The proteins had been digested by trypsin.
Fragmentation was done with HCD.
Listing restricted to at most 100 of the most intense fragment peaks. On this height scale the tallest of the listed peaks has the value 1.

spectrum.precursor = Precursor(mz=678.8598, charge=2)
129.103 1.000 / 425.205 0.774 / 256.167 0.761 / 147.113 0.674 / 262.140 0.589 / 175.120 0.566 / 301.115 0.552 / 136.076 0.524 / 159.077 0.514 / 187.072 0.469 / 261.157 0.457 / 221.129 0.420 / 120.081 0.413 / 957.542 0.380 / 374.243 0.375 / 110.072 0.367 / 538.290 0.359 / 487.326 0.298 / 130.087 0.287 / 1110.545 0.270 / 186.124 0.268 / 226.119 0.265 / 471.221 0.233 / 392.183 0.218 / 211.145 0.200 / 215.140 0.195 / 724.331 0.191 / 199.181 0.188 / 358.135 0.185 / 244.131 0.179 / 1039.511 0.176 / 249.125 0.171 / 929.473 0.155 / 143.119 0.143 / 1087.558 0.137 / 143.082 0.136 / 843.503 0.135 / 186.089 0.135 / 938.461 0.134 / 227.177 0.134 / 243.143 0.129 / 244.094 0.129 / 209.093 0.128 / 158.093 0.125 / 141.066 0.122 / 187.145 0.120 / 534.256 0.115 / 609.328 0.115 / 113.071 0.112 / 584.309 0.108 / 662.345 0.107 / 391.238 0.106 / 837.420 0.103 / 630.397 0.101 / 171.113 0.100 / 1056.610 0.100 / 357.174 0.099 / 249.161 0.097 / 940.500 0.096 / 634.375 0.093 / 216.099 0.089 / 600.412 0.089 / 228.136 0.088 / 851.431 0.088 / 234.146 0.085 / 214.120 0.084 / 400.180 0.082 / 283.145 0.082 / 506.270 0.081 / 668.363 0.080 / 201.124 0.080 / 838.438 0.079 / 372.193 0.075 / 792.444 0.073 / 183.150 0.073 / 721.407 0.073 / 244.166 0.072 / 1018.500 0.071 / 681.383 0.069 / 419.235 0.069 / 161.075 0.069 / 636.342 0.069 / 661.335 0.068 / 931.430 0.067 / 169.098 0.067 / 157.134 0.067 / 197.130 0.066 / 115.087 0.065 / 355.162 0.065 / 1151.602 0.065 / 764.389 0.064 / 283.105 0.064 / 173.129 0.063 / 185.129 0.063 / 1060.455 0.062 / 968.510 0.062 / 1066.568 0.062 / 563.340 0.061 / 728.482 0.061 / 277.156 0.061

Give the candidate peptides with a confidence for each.
DANVNDQIILNK, confident

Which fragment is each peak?
147.113 [y1]; 261.157 [y2]; 374.243 [y3]; 487.326 [y4]; 600.412 [y5]; 843.503 [y7]; 957.542 [y8]; 1056.610 [y9]; 187.072 [b2]; 301.115 [b3]; 400.180 [b4]; 129.103 [y1-H2O]; 130.087 [y1-NH3]; 244.131 [y2-NH3]; 283.105 [b3-H2O]; 159.077 [a2]; 358.135 [int NDQ]; 471.221 [int NDQI]

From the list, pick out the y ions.
y1, y2, y3, y4, y5, y7, y8 and y9.

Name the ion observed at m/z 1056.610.
The peak at m/z 1056.610 is assigned to y9, which represents the last 9 residues (VNDQIILNK), charge 1+.

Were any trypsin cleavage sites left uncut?
No missed cleavages.

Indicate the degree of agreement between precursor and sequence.
The m/z calculates to 678.8595, so the error is +0.4 ppm.